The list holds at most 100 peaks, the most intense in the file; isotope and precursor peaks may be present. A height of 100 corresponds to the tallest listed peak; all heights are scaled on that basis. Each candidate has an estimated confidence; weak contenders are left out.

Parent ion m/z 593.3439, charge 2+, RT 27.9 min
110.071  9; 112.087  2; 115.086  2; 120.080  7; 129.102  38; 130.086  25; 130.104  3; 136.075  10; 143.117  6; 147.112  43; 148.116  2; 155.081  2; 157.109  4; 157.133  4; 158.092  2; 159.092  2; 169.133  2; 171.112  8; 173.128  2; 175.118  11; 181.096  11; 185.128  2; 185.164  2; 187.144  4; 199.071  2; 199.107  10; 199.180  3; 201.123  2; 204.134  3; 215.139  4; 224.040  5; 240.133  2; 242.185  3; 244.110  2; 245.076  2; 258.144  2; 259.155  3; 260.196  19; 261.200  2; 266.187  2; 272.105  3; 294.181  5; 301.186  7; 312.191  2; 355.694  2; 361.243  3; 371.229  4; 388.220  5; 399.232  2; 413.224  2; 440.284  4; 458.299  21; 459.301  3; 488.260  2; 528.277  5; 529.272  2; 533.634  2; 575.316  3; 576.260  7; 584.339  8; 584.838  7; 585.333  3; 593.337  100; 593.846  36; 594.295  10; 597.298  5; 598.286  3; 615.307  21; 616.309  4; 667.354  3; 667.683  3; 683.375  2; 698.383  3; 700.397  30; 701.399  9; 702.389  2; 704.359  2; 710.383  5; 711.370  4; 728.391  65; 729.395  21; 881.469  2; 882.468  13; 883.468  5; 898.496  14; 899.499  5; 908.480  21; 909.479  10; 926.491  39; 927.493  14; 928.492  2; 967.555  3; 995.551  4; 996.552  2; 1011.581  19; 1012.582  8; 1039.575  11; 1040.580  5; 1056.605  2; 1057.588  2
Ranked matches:
1. RIEESIPTIK	firm
Modified residues: none; Calculated mass: 1184.6765 Da; Matched intensity: 64%; Bonds covered: 7 of 9; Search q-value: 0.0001; Measured neutral mass: 1184.673 Da
Labelled peaks: 147.112 (y_1); 260.196 (y_2); 361.243 (y_3); 458.299 (y_4); 399.232 (b_3); 528.277 (b_4); 615.307 (b_5); 728.391 (b_6); 413.224 (b_7^2); 926.491 (b_8); 1039.575 (b_9); 129.102 (y_1-H2O); 130.086 (y_1-NH3); 242.185 (y_2-H2O); 440.284 (y_4-H2O); 597.298 (b_5-H2O); 598.286 (b_5-NH3); 710.383 (b_6-H2O); 711.370 (b_6-NH3); 355.694 (b_6-H2O^2); 908.480 (b_8-H2O); 700.397 (a_6); 898.496 (a_8); 1011.581 (a_9); 584.339 (precursor-H2O^2); 171.112 (internal-PT-CO); 173.128 (internal-SI-CO); 181.096 (internal-PT-H2O); 187.144 (internal-TI-CO); 199.107 (internal-PT); 201.123 (internal-SI); 215.139 (internal-TI); 294.181 (internal-IPT-H2O); 312.191 (internal-IPT); 112.087 (imm(R-NH3)); 130.104 (y_1-H2O+i); 148.116 (y_1+i); 261.200 (y_2+i); 459.301 (y_4+i); 584.838 (precursor-H2O^2+i); 616.309 (b_5+i); 701.399 (a_6+i); 729.395 (b_6+i); 899.499 (a_8+i); 909.479 (b_8-H2O+i); 927.493 (b_8+i); 928.492 (b_8+2i); 1012.582 (a_9+i); 1040.580 (b_9+i)

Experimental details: The peptides result from digestion with trypsin. Precursors were fragmented using HCD; instrument: Orbitrap Exploris 480.